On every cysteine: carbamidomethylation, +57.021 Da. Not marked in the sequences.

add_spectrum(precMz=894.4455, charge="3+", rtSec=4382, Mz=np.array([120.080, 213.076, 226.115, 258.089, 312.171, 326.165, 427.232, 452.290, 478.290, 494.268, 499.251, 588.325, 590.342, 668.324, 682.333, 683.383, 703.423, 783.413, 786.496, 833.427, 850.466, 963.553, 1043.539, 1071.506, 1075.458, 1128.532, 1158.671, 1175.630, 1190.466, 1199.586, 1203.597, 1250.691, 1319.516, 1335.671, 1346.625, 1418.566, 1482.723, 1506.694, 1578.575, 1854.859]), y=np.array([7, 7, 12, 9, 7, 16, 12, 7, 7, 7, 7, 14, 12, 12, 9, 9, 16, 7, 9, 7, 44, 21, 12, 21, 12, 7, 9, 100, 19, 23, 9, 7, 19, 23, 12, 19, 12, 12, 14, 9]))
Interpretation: GAPLLACGSPFGAFCPDIFLNTLSR, 0.90
Modified residues: only the fixed ones
Chemical formula: C121H185N31O34S2
Calculated monoisotopic mass: 2680.3142 Da
Explained intensity: 59%
Backbone bonds with an ion: 9 of 24
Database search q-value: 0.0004
Order taken from the database: G1-P3, A6-G12, P16-D17, L20-R25
Peak assignments:
y6+	703.423
y7+	850.466
y8+	963.553
y10+	1175.630
y10++	588.325
y11+	1335.671
y11++	668.324
y12+	1482.723
b3+	226.115
b5+	452.290
b12+	1128.532
b13+	1199.586
b14+	1346.625
b15+	1506.694
y19-NH3++	1071.506
int CP	258.089
imm(F)	120.080

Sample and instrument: Protein cleavage by trypsin.